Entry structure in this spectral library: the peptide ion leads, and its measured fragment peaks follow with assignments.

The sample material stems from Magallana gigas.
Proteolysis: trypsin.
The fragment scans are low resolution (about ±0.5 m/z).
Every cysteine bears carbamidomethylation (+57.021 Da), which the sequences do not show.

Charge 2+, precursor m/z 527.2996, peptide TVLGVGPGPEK
173.09	20	a2
201.12	24	b2
235.16	10	?
263.17	7	?
279.16	6	?
314.28	11	b3
324.15	8	?
333.89	4	?
353.31	4	b4-H2O
371.32	6	b4
373.26	7	y3
387.75	5	?
391.24	11	?
396.59	5	?
427.36	77	y9++
430.29	3	y4
439.08	8	?
441.12	8	?
442.14	7	?
444.55	4	?
452.30	15	b5-H2O
467.15	13	?
470.32	20	b5
482.38	4	?
488.81	5	?
491.48	5	?
492.34	3	?
499.36	4	a6
501.96	4	?
505.37	4	?
506.34	6	?
508.75	8	?
509.39	18	b6-H2O
510.28	6	?
514.62	7	?
515.46	14	?
517.51	14	?
518.45	42	precursor-H2O++
519.28	5	?
520.51	14	?
549.31	4	?
584.27	57	y6
585.28	11	y6 isotope
587.30	42	?
588.28	9	?
629.56	4	?
664.36	13	?
680.68	3	?
683.42	12	y7
702.50	4	?
730.34	20	?
731.33	6	?
740.38	48	y8
741.41	10	y8 isotope
774.36	3	?
775.37	14	?
776.37	5	?
792.38	30	?
795.34	5	?
852.82	3	?
853.45	100	y9
854.43	26	y9 isotope
881.41	4	?
907.40	5	b10
Conf.: very strong

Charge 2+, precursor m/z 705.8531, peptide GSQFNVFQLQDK
390.29	17	y3
486.38	9	?
503.33	37	y4
506.38	14	a5
515.43	10	?
517.25	10	b5-NH3
544.40	33	?
588.20	11	?
598.42	10	?
599.37	9	?
613.55	10	?
615.35	12	b6-H2O
616.31	33	b6-NH3
617.25	12	b6-NH3 isotope
625.43	11	?
631.42	31	y5
632.42	9	y5 isotope
633.54	46	?
634.43	19	?
642.64	12	?
649.23	9	?
657.71	10	?
671.32	9	?
676.32	17	?
679.28	16	?
680.00	14	?
684.16	12	?
685.00	18	?
687.58	43	?
688.51	40	?
689.58	20	?
690.57	15	?
691.71	13	?
692.71	9	?
693.66	22	?
694.62	11	?
696.11	20	?
697.13	74	precursor-H2O++
749.70	10	?
763.46	14	?
778.48	100	y6
779.52	33	y6 isotope
780.46	15	?
796.73	10	?
802.63	9	?
811.74	9	?
816.24	11	?
877.58	23	y7
878.52	10	y7 isotope
891.63	15	?
892.77	11	?
899.66	10	?
908.42	25	b8
920.68	16	?
934.07	11	?
991.53	31	y8
992.58	15	y8 isotope
1021.55	19	b9
1029.49	12	?
1087.51	20	?
1138.63	19	y9
1139.60	11	y9 isotope
1149.56	13	b10
1150.67	9	b10 isotope
Conf.: very strong

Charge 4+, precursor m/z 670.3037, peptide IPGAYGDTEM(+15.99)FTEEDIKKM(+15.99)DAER
516.95	13	?
517.89	11	?
543.34	11	?
564.61	18	?
586.43	12	?
592.48	20	?
596.06	11	?
608.50	16	?
613.37	22	?
626.03	31	y10++
627.18	29	?
631.97	11	?
633.06	12	?
635.11	15	?
637.65	37	?
638.39	15	?
641.46	11	?
642.40	100	?
643.91	17	?
644.72	11	?
645.61	10	?
649.13	11	?
650.19	32	b12++
652.18	27	?
653.21	30	?
654.61	83	?
655.62	12	?
656.64	17	?
657.74	12	?
658.50	22	?
659.15	15	?
661.23	78	?
661.94	49	?
690.53	26	y11++
725.14	12	?
726.46	28	?
727.37	14	?
731.19	11	?
732.06	12	?
740.67	22	?
741.44	26	?
755.37	29	?
759.85	25	?
781.01	21	?
784.10	12	?
798.46	10	?
799.45	10	?
814.58	45	y13++
815.52	20	?
817.46	15	?
818.19	10	?
823.56	28	?
829.63	10	?
836.00	23	?
846.61	19	?
847.55	12	?
855.72	16	?
856.53	16	?
880.64	12	?
888.21	14	y14++
904.22	14	?
977.46	13	?
997.56	11	?
1090.51	17	?
Conf.: very strong

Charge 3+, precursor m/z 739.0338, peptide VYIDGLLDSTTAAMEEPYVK
360.17	5	?
413.09	5	?
494.34	5	?
506.27	25	y4
507.28	9	y4 isotope
533.07	6	?
538.28	7	?
571.61	7	?
581.27	4	?
604.08	7	?
616.49	28	b12-H2O++
617.32	4	?
625.11	6	?
635.33	16	y5
636.46	5	y5 isotope
642.96	10	?
660.67	12	b13++
661.44	24	b6
662.34	6	b6 isotope
675.70	16	?
681.74	48	?
693.68	6	?
704.40	4	?
712.76	4	?
721.20	10	y13++
722.17	8	?
726.63	20	b14++
727.40	10	?
729.98	8	?
764.40	31	y6
765.38	11	y6 isotope
774.35	9	b7
775.40	5	b7 isotope
777.66	5	?
778.49	5	?
790.71	12	b15++
791.48	16	?
807.06	100	?
808.04	4	?
842.58	34	?
855.53	19	b16++
863.33	5	?
889.39	4	b8
895.40	22	y7
896.37	11	y7 isotope
900.09	33	?
905.49	4	?
920.50	7	y17++
921.43	4	?
945.60	5	?
957.57	64	?
966.41	17	y8
967.38	7	y8 isotope
976.76	13	?
977.51	15	?
985.57	6	b18++
1013.08	20	?
1022.08	62	?
1035.17	92	b19++
1035.93	20	?
1049.33	4	?
1249.57	5	b12
1320.68	12	b13
1321.61	6	b13 isotope
Conf.: very strong